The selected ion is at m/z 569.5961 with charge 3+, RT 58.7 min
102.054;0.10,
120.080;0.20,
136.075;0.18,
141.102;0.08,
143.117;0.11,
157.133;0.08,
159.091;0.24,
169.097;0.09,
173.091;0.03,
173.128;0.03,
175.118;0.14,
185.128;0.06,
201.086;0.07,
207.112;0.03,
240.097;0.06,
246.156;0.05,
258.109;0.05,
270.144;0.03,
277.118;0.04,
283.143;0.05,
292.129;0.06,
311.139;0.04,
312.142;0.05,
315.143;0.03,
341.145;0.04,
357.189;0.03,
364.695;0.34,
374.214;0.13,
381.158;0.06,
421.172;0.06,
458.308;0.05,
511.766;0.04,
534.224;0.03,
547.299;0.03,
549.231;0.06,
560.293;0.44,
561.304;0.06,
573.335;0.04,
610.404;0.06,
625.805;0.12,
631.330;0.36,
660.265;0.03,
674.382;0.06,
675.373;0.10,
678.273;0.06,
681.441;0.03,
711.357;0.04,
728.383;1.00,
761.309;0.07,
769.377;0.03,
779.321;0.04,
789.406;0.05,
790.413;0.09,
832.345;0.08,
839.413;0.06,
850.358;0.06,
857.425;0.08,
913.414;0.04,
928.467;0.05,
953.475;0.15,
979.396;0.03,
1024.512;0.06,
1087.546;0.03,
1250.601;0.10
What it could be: {"SGFEQETAEPAWQAR": "very strong, 99%"}
Mods: none; Chemical formula: C74H107N21O26; Monoisotopic mass: 1705.7696 Da; Backbone bonds with an ion: 12 of 14; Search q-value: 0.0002
Assigned peaks: 102.054 immonium E, 120.080 immonium F, 141.102 internal PA-CO, 159.091 immonium W, 169.097 internal PA, 173.091 internal TA, 175.118 y1+, 201.086 internal AE, 240.097 internal EQ-H2O, 246.156 y2+, 258.109 internal EQ, 277.118 internal FE, 292.129 b3+, 315.143 internal WQ, 357.189 y3-NH3+, 364.695 y6++, 374.214 y3+, 421.172 b4+, 549.231 b5+, 560.293 y4+, 631.330 y5+, 660.265 b6-H2O+, 678.273 b6+, 711.357 y6-NH3+, 728.383 y6+, 761.309 b7-H2O+, 779.321 b7+, 832.345 b8-H2O+, 839.413 y7-H2O+, 850.358 b8+, 857.425 y7+, 928.467 y8+, 979.396 b9+

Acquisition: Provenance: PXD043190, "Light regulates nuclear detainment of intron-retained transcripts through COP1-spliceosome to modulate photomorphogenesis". The sample is from Arabidopsis thaliana. Protease for the digest: trypsin. Fragmentation: HCD; instrument: Orbitrap Fusion.